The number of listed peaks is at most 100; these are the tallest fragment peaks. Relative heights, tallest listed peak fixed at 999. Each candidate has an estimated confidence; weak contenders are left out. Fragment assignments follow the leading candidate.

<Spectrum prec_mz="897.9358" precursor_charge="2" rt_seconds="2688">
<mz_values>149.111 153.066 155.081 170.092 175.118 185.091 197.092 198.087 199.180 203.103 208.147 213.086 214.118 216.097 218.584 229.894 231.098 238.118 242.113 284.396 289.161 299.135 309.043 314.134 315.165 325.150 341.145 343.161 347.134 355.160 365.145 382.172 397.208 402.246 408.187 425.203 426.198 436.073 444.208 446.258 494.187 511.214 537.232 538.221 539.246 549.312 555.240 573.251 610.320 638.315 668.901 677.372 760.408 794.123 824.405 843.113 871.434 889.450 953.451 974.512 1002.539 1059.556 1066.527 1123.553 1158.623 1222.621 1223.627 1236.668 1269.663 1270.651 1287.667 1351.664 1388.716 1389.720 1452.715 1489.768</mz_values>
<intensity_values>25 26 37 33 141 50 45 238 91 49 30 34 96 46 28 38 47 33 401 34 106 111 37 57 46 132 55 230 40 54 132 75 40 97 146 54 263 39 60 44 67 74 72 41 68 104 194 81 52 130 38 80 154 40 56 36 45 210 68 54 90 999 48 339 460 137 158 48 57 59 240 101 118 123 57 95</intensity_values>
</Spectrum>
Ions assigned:
175.118	y1 +R
289.161	y2 +N
402.246	y3 +L
549.312	y4 +F
677.372	y5 +Q
824.405	y6 +M[Oxidation]
953.451	y7 +E
1066.527	y8 +L
1123.553	y9 +G
1222.621	y10 +V
1351.664	y11 +E
1452.715	y12 +T
242.113	b2 +[Delta:H(2)C(2)]-TN
343.161	b3 +T
444.208	b4 +T
573.251	b5 +E
760.408	y6-CH4SO
889.450	y7-CH4SO
1002.539	y8-CH4SO
1059.556	y9-CH4SO
1158.623	y10-CH4SO
1287.667	y11-CH4SO
1388.716	y12-CH4SO
1489.768	y13-CH4SO
325.150	b3-H2O
426.198	b4-H2O
555.240	b5-H2O
214.118	a2
315.165	a3
1223.627	y10+i
1389.720	y12-CH4SO+i
Rank 1: [Delta:H(2)C(2)]-TNTTEVGLEM[Oxidation]QFLNR
Posterior probability: 0.80
Other possibilities: none found
Neutral mass: 1793.857 Da

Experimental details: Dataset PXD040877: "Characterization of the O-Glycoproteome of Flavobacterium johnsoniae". Sample species: Flavobacterium johnsoniae UW101. Sample conditions: strain: UW101; extract: SDS-PAGE gel bands, trypsin digest. Digestion: trypsin. Mass spectrometer: Orbitrap Fusion Lumos.